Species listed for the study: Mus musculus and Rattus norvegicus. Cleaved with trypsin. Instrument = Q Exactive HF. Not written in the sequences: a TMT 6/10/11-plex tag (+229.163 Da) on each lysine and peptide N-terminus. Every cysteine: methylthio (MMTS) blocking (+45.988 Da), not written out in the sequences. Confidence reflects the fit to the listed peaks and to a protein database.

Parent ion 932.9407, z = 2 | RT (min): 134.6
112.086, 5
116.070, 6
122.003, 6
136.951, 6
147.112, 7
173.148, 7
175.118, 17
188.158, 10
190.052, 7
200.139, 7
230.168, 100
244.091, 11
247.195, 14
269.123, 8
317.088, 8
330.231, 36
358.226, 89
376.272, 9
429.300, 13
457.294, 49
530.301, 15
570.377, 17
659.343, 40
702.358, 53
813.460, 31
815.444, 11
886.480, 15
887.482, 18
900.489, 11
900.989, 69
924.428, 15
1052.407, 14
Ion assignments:
175.118: y1
530.301: y4
659.343: y5
1052.407: y8
358.226: b1
457.294: b2
570.377: b3
813.460: b5
330.231: a1
429.300: a2
924.428: precursor-NH3 2+
244.091: QD internal
112.086: imm R-NH3
230.168: whole tag
Candidate peptides: {"QVIQDCEDENIQR": "90%"}
Chemical formula: C72[13C]4H126N21[15N]O28S2
Theoretical neutral mass: 1863.8658 Da
Precursor error: +0.6 ppm
Bond coverage: 7 of 12
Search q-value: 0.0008
Precursor neutral mass: 1863.867 Da
Residues whose order the peaks leave open: Q4-D5, C6-D8, N10-Q12